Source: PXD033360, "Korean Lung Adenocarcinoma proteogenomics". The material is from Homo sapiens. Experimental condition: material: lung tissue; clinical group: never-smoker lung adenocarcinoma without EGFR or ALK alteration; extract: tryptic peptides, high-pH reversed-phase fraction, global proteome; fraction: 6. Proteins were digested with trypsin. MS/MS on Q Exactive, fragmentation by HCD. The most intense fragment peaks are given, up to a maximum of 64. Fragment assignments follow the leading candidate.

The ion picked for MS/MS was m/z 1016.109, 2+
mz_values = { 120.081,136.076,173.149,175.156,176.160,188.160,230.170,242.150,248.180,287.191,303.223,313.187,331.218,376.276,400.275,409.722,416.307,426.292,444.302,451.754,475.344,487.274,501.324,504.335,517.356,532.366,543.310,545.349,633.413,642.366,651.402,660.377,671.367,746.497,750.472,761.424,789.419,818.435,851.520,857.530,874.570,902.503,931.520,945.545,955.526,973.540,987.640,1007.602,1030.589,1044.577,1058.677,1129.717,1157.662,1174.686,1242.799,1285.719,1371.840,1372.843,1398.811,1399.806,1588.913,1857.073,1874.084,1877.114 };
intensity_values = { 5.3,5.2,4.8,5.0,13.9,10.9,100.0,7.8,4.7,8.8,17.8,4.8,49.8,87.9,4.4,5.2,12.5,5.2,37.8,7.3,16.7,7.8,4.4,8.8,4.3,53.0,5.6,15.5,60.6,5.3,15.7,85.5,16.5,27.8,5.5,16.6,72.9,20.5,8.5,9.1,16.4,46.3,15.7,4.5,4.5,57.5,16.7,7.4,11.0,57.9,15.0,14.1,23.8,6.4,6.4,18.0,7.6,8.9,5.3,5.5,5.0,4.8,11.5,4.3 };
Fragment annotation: 376.276 [y1 +K[TMT6plex]], 475.344 [y2 +V], 532.366 [y3 +G], 633.413 [y4 +T], 746.497 [y5 +I], 987.640 [y7 +LQ], 1058.677 [y8 +A], 1129.717 [y9 +A], 1242.799 [y10 +L], 1371.840 [y11 +E], 331.218 [b1 +[TMT6plex]-T], 444.302 [b2 +L], 545.349 [b3 +T], 660.377 [b4 +D], 789.419 [b5 +E], 902.503 [b6 +L], 973.540 [b7 +A], 1044.577 [b8 +A], 1157.662 [b9 +L], 1285.719 [b10 +Q], 1398.811 [b11 +I], 857.530 [y6-NH3], 426.292 [b2-H2O], 642.366 [b4-H2O], 955.526 [b7-H2O], 303.223 [a1], 416.307 [a2], 517.356 [a3], 761.424 [a5], 945.545 [a7], 1007.602 [precursor-NH3++], 242.150 [LQ internal], 313.187 [ALQ internal], 230.170 [intact tag], 1372.843 [y11 isotope], 1399.806 [b11 isotope]
Putative peptide: [TMT6plex]-TLTDELAALQITGVK[TMT6plex] (prob. 99%)
PTMs: a TMT 6/10/11-plex tag on the N-terminus and a TMT 6/10/11-plex tag on K15
Elemental formula: C85[13C]8H161N19[15N]2O28
Theoretical neutral mass: 2030.2029 Da
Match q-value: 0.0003
From protein: Estradiol 17-beta-dehydrogenase 11 (HSD17B11, Q8NBQ5)
Position in protein: 198-212
Species: Homo sapiens